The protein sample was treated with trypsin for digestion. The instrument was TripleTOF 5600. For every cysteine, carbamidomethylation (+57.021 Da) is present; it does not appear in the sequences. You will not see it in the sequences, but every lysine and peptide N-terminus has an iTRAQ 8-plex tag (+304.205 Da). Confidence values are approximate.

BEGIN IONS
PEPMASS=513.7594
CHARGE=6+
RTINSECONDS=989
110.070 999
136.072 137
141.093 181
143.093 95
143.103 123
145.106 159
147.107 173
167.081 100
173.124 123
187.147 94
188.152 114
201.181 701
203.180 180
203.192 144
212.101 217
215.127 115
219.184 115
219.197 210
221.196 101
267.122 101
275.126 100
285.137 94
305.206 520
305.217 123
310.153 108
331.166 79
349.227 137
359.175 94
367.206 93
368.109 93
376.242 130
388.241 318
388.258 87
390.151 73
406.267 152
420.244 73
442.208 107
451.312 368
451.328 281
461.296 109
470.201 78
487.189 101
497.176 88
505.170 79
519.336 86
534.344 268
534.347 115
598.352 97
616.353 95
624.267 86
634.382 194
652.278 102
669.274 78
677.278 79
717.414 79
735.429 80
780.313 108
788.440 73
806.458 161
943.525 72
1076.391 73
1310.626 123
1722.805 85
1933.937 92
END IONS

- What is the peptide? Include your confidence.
  TLDTAHHDDFHQPNFAGASIM[+15.9949]K
Confidence: secure, 99%

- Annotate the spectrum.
  110.070: Imm-H
310.153: internal TAH
359.175: internal PNF
390.151: internal HHD
406.267: b1
451.312: y1
519.336: b2
598.352: y2
616.353: b3-H2O
634.382: b3
717.414: b4-H2O
735.429: b4
788.440: b5-H2O
806.458: b5
943.525: b6
1310.626: b9
1722.805: b12
1933.937: b14

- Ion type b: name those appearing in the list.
  b1, b2, b3, b4, b5, b6, b9, b12 and b14.

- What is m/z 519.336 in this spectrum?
  The peak at m/z 519.336 comes from b2, that is, the first 2 residues (TL), charge 1+.

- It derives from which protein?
  Phospholipase D (plda2, Q2HWT8), residues 374 to 395; number of other genes with the same peptide: 1.